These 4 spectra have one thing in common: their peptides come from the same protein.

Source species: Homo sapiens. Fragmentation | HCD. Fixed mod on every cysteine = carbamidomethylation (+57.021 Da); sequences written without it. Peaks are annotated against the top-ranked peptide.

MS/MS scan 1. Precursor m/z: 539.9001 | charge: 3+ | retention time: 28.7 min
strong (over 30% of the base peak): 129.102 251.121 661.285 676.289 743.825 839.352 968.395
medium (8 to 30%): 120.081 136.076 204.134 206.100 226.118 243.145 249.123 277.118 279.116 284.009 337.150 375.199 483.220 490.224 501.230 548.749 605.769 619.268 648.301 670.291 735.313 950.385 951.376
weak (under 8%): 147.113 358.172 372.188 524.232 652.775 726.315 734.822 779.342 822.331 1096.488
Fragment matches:
- 120.081: immonium F
- 129.102: y1-18
- 136.076: immonium Y
- 147.113: y1
- 204.134: y2
- 243.145: internal NK
- 249.123: internal FE-28
- 251.121: a2
- 277.118: internal FE
- 279.116: b2
- 358.172: y4-17
- 372.188: internal ENK
- 375.199: y4
- 490.224: y5
- 501.230: internal ENKE
- 548.749: y10^2+
- 605.769: y11^2+
- 619.268: y6
- 661.285: y12-18^2+
- 670.291: y12^2+
- 676.289: y7
- 734.822: y13-18^2+
- 735.313: y13-17^2+
- 743.825: y13^2+
- 779.342: b6
- 822.331: y8-17
- 839.352: y8
- 950.385: y9-18
- 951.376: y9-17
- 968.395: y9
- 1096.488: y10
First choice: MFENKEYGEDGNGK [very high]

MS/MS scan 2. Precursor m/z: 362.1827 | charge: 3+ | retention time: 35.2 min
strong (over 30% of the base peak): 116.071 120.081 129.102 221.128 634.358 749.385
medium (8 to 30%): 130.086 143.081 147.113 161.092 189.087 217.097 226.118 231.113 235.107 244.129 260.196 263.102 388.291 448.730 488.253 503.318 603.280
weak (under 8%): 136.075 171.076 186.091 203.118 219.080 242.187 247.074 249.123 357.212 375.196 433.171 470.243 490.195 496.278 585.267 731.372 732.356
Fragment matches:
- 120.081: immonium F
- 129.102: y1-18
- 130.086: y1-17
- 147.113: y1
- 161.092: a2
- 171.076: b2-18
- 189.087: b2
- 219.080: internal DM-28
- 221.128: internal TF-28
- 231.113: internal TF-18
- 235.107: internal FD-28
- 242.187: y2-18
- 244.129: internal DK
- 247.074: internal DM
- 249.123: internal TF
- 260.196: y2
- 263.102: internal FD
- 357.212: internal DKL
- 375.196: y6^2+
- 388.291: y3
- 433.171: b4-18
- 448.730: y7^2+
- 488.253: internal MDKL
- 490.195: internal DMDK
- 503.318: y4
- 634.358: y5
- 731.372: y6-18
- 732.356: y6-17
- 749.385: y6
First choice: STFDMDKLK [very high]

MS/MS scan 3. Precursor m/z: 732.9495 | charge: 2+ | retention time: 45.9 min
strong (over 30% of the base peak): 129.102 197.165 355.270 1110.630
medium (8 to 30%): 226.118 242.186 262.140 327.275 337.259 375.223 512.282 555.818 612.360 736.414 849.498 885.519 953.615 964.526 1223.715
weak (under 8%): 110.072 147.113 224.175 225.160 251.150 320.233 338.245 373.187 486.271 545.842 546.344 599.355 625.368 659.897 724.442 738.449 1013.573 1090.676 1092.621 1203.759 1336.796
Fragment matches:
- 110.072: immonium H
- 129.102: y1-18
- 147.113: y1
- 224.175: b2-18
- 225.160: b2-17
- 226.118: internal PQ
- 242.186: b2
- 251.150: internal LH
- 262.140: y2
- 327.275: a3
- 337.259: b3-18
- 338.245: b3-17
- 355.270: b3
- 373.187: internal PQF
- 375.223: y3
- 486.271: internal LPQF
- 512.282: y4
- 545.842: b9^2+
- 546.344: b9^2+ M+1
- 555.818: y9^2+
- 599.355: internal PQFLL
- 612.360: y10^2+
- 625.368: y5
- 659.897: b11^2+
- 724.442: precursor-17^2+
- 736.414: internal PQFLLH
- 738.449: y6
- 885.519: y7
- 953.615: b8
- 1013.573: y8
- 1090.676: b9
- 1092.621: y9-18
- 1110.630: y9
- 1203.759: b10
- 1223.715: y10
- 1336.796: y11
First choice: KLLPQFLLHLDK [very high]

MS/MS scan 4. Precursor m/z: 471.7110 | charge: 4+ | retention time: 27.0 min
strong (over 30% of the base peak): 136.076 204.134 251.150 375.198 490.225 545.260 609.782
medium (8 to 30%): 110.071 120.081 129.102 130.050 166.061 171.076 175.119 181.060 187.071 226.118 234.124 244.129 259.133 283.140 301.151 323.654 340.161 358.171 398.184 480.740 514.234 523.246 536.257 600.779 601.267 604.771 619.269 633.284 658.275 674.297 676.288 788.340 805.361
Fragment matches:
- 110.071: immonium H
- 120.081: immonium F
- 129.102: y1-18
- 136.076: immonium Y
- 187.071: internal GE
- 204.134: y2
- 251.150: b2
- 301.151: y3-17
- 358.171: y4-17
- 375.198: y4
- 398.184: b3
- 490.225: y5
- 514.234: b8-18^2+
- 523.246: b8^2+
- 604.771: b9^2+
- 619.269: y6
- 633.284: b10^2+
- 658.275: y7-18
- 674.297: b5
- 676.288: y7
- 788.340: b6
First choice: IHM(ox)FENKEYGEDGNGK [very high]

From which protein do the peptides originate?
Carnosine N-methyltransferase (CARNMT1, Q8N4J0).

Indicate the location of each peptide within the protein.
KLLPQFLLHLDK (100-111), IHMFENKEYGEDGNGK (131-146), MFENKEYGEDGNGK (133-146), STFDMDKLK (151-159).

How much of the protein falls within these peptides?
37/409 residues (9%).